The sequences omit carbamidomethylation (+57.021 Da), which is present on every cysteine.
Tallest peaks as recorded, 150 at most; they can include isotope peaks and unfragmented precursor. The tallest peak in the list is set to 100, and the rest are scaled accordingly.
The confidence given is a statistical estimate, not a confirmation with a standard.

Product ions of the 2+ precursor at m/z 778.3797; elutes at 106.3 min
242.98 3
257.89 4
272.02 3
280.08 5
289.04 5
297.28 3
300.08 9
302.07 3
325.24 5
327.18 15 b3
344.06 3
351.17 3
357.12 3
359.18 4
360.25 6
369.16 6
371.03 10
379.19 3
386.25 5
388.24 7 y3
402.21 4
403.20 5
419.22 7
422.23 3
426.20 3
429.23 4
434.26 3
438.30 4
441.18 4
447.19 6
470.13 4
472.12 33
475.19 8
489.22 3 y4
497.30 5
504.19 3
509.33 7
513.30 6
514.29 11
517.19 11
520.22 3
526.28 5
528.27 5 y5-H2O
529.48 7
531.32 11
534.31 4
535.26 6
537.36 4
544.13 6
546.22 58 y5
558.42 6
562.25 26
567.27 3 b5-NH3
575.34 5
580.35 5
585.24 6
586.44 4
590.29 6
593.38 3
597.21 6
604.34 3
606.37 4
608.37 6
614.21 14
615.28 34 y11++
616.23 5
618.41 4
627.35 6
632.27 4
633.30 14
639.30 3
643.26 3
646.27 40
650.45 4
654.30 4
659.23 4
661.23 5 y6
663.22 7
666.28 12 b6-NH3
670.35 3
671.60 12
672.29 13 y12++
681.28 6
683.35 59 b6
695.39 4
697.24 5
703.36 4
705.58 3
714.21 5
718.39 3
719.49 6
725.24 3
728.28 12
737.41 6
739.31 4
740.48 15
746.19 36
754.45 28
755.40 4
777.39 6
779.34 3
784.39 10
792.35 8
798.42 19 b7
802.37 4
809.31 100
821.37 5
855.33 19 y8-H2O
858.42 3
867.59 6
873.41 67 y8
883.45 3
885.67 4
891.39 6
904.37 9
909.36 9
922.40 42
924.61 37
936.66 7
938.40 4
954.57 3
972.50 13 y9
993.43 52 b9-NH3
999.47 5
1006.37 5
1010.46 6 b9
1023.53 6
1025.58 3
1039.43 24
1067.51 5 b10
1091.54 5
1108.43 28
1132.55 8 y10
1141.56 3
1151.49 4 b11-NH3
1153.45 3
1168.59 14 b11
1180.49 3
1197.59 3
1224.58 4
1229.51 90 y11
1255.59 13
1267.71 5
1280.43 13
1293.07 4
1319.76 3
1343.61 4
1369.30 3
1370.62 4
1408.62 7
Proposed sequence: VNLPCVDPDGTVNR
Certainty: highly likely, 90%
Elemental formula: C64H106N20O23S; Share of listed intensity explained: 33%; Backbone bonds with an ion: 10 of 13; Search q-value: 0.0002; Source protein: Ubiquitin-conjugating enzyme family protein (CGC20_16875, A0A3S5H6Q3); Position in protein: 82-95; Species: Leishmania donovani; Neutral mass: 1554.745 Da

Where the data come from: Organism of origin: Leishmania donovani. The sample: strain: HU3; material: promastigote cells; time: mid-logarithmic growth phase; medium: RPMI with 10% fetal bovine serum and hemin. Digestion of the proteins employed trypsin. Acquisition instrument: LTQ Orbitrap Velos. Fragment masses are of low resolution, good to about 0.5 m/z.